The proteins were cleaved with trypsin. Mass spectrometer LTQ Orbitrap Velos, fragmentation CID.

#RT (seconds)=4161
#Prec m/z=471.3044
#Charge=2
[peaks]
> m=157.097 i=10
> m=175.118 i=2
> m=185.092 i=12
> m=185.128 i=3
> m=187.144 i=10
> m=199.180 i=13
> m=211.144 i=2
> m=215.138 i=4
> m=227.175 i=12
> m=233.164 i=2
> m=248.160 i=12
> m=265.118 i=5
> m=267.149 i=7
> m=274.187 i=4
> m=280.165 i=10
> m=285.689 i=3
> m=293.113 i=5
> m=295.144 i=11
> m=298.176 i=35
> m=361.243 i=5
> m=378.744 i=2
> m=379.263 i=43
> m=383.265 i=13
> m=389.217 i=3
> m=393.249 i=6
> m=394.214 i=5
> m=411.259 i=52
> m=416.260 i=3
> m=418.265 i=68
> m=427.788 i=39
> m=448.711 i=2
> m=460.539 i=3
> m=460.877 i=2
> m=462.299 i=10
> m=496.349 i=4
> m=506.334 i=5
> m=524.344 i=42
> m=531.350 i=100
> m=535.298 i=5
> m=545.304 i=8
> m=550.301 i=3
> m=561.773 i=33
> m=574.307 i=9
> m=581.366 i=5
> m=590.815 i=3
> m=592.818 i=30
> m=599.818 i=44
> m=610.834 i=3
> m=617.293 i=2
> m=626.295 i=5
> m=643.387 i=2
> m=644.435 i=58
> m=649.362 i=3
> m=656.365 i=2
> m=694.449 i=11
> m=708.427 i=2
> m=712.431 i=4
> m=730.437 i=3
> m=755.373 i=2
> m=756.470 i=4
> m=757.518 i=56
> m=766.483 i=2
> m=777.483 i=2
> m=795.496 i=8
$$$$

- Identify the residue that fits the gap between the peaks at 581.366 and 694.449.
  Spacing 113.083 -> leucine or isoleucine (L/I), residue mass 113.084.

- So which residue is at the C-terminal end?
  K, lysine.

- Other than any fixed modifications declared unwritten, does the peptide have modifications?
  None to report.

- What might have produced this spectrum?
  SPLLLGITK - 99%

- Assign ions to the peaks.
  248.160 is y2, 361.243 is y3, 418.265 is y4, 531.350 is y5, 644.435 is y6, 757.518 is y7, 379.263 is y7++, 427.788 is y8++, 185.092 is b2, 298.176 is b3, 411.259 is b4, 524.344 is b5, 581.366 is b6, 694.449 is b7, 795.496 is b8, 280.165 is b3-H2O, 393.249 is b4-H2O, 506.334 is b5-H2O, 777.483 is b8-H2O, 157.097 is a2, 383.265 is a4, 496.349 is a5, 462.299 is prec-H2O++, 187.144 is internal IT-CO, 199.180 is internal LL-CO, 211.144 is internal PL, 215.138 is internal IT, 227.175 is internal LL